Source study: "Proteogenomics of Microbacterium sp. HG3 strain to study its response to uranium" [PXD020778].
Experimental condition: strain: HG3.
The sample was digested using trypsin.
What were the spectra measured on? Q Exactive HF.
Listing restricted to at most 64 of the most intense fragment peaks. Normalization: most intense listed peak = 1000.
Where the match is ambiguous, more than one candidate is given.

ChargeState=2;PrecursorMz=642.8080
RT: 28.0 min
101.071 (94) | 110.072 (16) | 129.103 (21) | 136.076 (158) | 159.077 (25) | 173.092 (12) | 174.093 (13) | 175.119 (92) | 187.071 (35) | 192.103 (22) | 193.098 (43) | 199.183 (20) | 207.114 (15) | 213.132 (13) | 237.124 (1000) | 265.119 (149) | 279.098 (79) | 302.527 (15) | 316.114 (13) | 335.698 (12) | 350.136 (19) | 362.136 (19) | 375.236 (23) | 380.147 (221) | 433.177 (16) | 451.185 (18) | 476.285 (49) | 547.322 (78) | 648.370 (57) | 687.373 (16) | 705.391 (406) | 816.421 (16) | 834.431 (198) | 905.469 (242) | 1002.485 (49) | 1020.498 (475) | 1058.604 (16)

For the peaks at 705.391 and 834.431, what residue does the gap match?
The residue matching the gap of 129.040 is glutamate (E), residue mass 129.043.

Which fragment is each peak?
ion	m/z
y1	175.119
y3	375.236
y4	476.285
y5	547.322
y6	648.370
y7	705.391
y8	834.431
y9	905.469
y10	1020.498
b2	265.119
b3	380.147
b4	451.185
y7-H2O	687.373
y8-H2O	816.421
y10-H2O	1002.485
b3-H2O	362.136
b4-H2O	433.177
a2	237.124
GT internal	159.077
TA internal	173.092
DA internal	187.071
YD internal	279.098
DAE internal	316.114
YDA internal	350.136
immonium Y	136.076

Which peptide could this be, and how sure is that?
TYDAEGTATSLR
Conf.: 99%
Other possibilities: none found

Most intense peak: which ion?
The signal at m/z 237.124 is annotated a2: the first 2 residues (TY), charge 1+, minus CO.